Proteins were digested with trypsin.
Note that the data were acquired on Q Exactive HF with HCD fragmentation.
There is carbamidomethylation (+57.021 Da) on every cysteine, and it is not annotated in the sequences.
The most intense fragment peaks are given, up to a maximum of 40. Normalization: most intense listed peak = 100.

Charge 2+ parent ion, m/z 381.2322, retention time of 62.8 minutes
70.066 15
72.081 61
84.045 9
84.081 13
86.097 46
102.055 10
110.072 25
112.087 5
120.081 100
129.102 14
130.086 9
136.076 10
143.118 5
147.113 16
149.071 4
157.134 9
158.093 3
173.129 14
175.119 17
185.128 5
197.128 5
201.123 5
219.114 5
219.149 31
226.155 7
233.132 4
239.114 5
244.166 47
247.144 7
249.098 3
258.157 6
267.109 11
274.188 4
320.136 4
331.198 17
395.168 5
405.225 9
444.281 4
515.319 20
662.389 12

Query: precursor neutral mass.
760.450 Da [(m/z − 1.00728) × 2].

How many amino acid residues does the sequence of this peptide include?
Residues: 7.

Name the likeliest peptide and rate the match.
VFALSPK
Posterior probability: 0.99
Competing matches: none

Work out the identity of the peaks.
147.113: y1 | 244.166: y2 | 331.198: y3 | 444.281: y4 | 515.319: y5 | 662.389: y6 | 247.144: b2 | 129.102: y1-H2O | 130.086: y1-NH3 | 226.155: y2-H2O | 219.149: a2 | 157.134: internal-AL-CO | 173.129: internal-LS-CO | 185.128: internal-AL | 201.123: internal-LS | 219.114: internal-FA | 70.066: Imm-P | 72.081: Imm-V | 84.081: Imm-K-NH3 | 86.097: Imm-L/I | 120.081: Imm-F

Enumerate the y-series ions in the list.
y1, y2, y3, y4, y5 and y6.

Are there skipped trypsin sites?
None were missed.